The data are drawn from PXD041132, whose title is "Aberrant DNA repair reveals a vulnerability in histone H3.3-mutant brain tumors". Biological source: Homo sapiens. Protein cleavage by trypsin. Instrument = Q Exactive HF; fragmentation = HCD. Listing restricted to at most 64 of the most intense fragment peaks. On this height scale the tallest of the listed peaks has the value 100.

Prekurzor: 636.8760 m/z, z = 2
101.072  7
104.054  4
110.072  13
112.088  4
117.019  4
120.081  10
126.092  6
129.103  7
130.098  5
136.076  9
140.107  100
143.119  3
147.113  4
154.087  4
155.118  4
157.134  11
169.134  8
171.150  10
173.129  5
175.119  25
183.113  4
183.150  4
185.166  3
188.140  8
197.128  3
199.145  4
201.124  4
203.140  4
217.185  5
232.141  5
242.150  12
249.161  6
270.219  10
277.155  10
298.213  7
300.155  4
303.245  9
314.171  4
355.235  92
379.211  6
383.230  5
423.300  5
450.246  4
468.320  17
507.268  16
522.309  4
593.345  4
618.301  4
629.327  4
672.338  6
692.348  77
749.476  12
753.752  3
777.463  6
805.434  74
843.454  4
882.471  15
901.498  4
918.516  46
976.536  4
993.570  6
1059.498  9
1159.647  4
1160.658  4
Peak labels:
y_1 175.12
y_2 232.14
y_3 379.21
y_4 450.25
y_5 507.27
y_7 692.35
y_8 805.43
y_9 918.52
y_11 1159.65
b_3 355.24
b_4 468.32
y_6-NH3 618.30
y_9-NH3 901.50
a_2 143.12
int. GK[Propionyl] 242.15
int. K[Propionyl]L-CO 270.22
int. K[Propionyl]L 298.21
immonium Q 101.07
immonium R-NH3 112.09
immonium F 120.08
y_11+i 1160.66
Peptide: LGK[Propionyl]LLGQGAFGR
Conf.: very likely, 90%
Modified residues: propionylation on K3 | Elemental formula: C58H97N17O15 | Calculated monoisotopic mass: 1271.7350 Da | Error: +1.9 ppm | Intensity explained: 55% | Bonds covered: 9 of 11 | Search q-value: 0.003 | Organism: Homo sapiens | Measured neutral mass: 1271.737 Da | Order taken from the database: G2-K3, G6-Q7